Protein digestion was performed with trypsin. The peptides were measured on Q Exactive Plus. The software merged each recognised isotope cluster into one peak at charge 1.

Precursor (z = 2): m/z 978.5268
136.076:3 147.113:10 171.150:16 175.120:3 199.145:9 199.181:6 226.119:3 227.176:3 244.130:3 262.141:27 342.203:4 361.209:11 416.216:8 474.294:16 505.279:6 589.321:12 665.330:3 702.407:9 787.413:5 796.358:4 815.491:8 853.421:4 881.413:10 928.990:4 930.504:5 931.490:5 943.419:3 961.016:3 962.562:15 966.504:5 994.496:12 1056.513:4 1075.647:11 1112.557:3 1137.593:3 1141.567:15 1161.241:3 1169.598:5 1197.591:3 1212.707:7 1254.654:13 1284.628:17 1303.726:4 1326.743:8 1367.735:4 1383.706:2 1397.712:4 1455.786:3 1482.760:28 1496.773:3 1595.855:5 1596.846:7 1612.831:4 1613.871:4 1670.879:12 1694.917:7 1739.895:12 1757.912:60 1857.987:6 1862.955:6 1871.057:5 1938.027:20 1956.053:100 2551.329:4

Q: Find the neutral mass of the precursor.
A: Neutral mass: 1955.039 Da; formula: (m/z − 1.00728) × 2.

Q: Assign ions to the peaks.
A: 147.113 (y_1), 171.150 (a_2), 199.145 (b_2), 199.181 (internal LL-CO), 227.176 (internal LL), 244.130 (y_2-H2O), 262.141 (y_2), 342.203 (internal LLD), 361.209 (y_3), 474.294 (y_4), 589.321 (y_5), 702.407 (y_6), 815.491 (y_7), 853.421 (a_9), 881.413 (b_9), 928.990 (y_17++), 962.562 (y_8), 966.504 (a_10), 994.496 (b_10), 1075.647 (y_9), 1141.567 (b_11), 1212.707 (y_10), 1254.654 (b_12), 1326.743 (y_11), 1367.735 (b_13), 1455.786 (y_12), 1482.760 (b_14), 1595.855 (b_15), 1596.846 (y_14-NH3), 1613.871 (y_14), 1670.879 (y_15), 1694.917 (b_16), 1739.895 (y_16-H2O), 1757.912 (y_16), 1956.053 (parent)

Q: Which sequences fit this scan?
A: VVSGGTENHLFLLDLVDK (confidence 99%)

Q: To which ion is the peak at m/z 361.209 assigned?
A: The peak at m/z 361.209 is the ion y_3, which here means the last 3 residues (VDK), charge 1+.

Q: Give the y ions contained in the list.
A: y1, y2, y3, y4, y5, y6, y7, y8, y9, y10, y11, y12, y14, y15, y16 and y17.